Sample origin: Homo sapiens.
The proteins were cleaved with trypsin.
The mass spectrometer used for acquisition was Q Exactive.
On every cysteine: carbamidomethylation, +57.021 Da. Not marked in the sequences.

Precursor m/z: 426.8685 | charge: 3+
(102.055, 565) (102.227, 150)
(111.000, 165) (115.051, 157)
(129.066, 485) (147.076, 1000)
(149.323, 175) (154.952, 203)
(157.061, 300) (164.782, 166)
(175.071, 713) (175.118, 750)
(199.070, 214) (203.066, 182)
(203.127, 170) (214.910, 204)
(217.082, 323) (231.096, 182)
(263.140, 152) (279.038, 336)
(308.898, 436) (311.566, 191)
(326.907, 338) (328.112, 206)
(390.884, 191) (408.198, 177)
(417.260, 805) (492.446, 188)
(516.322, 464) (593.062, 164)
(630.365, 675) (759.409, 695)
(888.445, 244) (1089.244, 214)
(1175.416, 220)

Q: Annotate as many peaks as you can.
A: {"y1 +R": 175.118, "y2 +K(gg)": 417.260, "y3 +V": 516.322, "y4 +N": 630.365, "y5 +E": 759.409, "y6 +E": 888.445, "b2 +SS": 175.071, "b2-H2O": 157.061, "a2": 147.076, "DT-H2O internal": 199.070, "SD internal": 203.066, "DT internal": 217.082, "TE internal": 231.096, "imm E": 102.055}

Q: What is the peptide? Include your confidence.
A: SSDTEENVK(gg)R
How sure: 0.99
Runners-up: none

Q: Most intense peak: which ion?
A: The ion a2 accounts for m/z 147.076: the first 2 residues (SS), charge 1+, minus CO.

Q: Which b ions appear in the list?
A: b2.

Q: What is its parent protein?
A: Myc proto-oncogene protein (MYC, P01106), residues 362 to 371.